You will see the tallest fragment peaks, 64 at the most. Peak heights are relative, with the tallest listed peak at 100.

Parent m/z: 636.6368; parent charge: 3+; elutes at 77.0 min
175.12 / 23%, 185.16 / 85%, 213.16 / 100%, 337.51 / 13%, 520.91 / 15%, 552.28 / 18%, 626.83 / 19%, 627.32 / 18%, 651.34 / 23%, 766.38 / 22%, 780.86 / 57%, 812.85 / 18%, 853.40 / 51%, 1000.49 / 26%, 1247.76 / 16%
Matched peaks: [(175.12, "y1"), (552.28, "y4"), (651.34, "y5"), (766.38, "y6"), (853.40, "y7"), (1000.49, "y8"), (812.85, "y14(2+)"), (213.16, "b2"), (780.86, "y14-64(2+)"), (185.16, "a2")]
Rank 1: VLAPGGEM[Oxidation]HFSDVYVDR (prob. 0.99)
Modified residues: oxidation on M8
Elemental formula: C84H126N22O27S
Calculated monoisotopic mass: 1906.8883 Da
Error: +0.1 ppm
Share of listed intensity explained: 84%
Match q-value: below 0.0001
Order not shown by the fragments: V1-L2, P4-H9, Y14-D16

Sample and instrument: In terms of species, the sample is from Chlamydomonas reinhardtii. Experimental condition: material: soluble secretome of mating gametes; extract: SDS-PAGE gel slice, tryptic digest. Enzyme used for proteolysis: trypsin. Analysis was carried out on Orbitrap Fusion.